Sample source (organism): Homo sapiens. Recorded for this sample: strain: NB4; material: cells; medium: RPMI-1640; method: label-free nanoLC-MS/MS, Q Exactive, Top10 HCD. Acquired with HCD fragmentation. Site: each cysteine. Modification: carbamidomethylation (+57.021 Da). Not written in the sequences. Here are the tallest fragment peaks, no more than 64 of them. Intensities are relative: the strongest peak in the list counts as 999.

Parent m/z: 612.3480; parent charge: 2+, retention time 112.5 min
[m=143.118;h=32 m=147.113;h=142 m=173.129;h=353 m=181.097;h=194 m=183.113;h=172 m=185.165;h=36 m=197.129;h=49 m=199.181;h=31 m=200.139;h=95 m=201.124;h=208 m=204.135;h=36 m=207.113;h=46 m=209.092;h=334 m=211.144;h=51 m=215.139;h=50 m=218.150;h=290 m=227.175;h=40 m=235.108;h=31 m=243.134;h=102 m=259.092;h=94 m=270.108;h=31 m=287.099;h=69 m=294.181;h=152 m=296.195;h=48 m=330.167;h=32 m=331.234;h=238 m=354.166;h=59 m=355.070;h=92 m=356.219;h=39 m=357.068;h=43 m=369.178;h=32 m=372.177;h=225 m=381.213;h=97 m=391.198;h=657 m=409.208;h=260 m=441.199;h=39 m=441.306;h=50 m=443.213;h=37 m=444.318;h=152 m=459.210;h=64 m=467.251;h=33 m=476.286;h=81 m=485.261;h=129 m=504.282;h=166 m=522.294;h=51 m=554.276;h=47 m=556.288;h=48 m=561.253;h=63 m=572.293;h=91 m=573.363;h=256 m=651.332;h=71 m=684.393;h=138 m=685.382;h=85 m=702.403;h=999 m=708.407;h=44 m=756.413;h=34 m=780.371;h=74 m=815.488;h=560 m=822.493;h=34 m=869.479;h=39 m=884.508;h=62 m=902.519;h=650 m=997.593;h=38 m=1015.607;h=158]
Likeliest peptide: (-17.03)-QPLSLEELLAK 99%
Error: +0.4 ppm
Share of listed intensity explained: 80%
Bonds covered: 9 of 10
Order taken from the database: Q1-P2
Labelled peaks:
[m=143.118;h=32 [unassigned] m=147.113;h=142 [y1] m=173.129;h=353 [unassigned] m=181.097;h=194 [a2] m=183.113;h=172 [unassigned] m=185.165;h=36 [unassigned] m=197.129;h=49 [unassigned] m=199.181;h=31 [internal-LL-CO] m=200.139;h=95 [y2-H2O] m=201.124;h=208 [y2-NH3] m=204.135;h=36 [unassigned] m=207.113;h=46 [unassigned] m=209.092;h=334 [b2] m=211.144;h=51 [internal-PL] m=215.139;h=50 [internal-LE-CO] m=218.150;h=290 [y2] m=227.175;h=40 [internal-LL] m=235.108;h=31 [unassigned] m=243.134;h=102 [internal-LE] m=259.092;h=94 [internal-EE] m=270.108;h=31 [unassigned] m=287.099;h=69 [unassigned] m=294.181;h=152 [a3] m=296.195;h=48 [unassigned] m=330.167;h=32 [internal-SLE] m=331.234;h=238 [y3] m=354.166;h=59 [internal-LEE-H2O] m=355.070;h=92 [unassigned] m=356.219;h=39 [internal-ELL] m=357.068;h=43 [unassigned] m=369.178;h=32 [unassigned] m=372.177;h=225 [internal-LEE] m=381.213;h=97 [a4] m=391.198;h=657 [b4-H2O] m=409.208;h=260 [b4] m=441.199;h=39 [unassigned] m=441.306;h=50 [unassigned] m=443.213;h=37 [unassigned] m=444.318;h=152 [y4] m=459.210;h=64 [internal-SLEE] m=467.251;h=33 [unassigned] m=476.286;h=81 [unassigned] m=485.261;h=129 [internal-LEEL] m=504.282;h=166 [b5-H2O] m=522.294;h=51 [b5] m=554.276;h=47 [unassigned] m=556.288;h=48 [unassigned] m=561.253;h=63 [unassigned] m=572.293;h=91 [unassigned] m=573.363;h=256 [y5] m=651.332;h=71 [b6] m=684.393;h=138 [y6-H2O] m=685.382;h=85 [y6-NH3] m=702.403;h=999 [y6] m=708.407;h=44 [unassigned] m=756.413;h=34 [unassigned] m=780.371;h=74 [b7] m=815.488;h=560 [y7] m=822.493;h=34 [unassigned] m=869.479;h=39 [unassigned] m=884.508;h=62 [y8-H2O] m=902.519;h=650 [y8] m=997.593;h=38 [y9-H2O] m=1015.607;h=158 [y9]]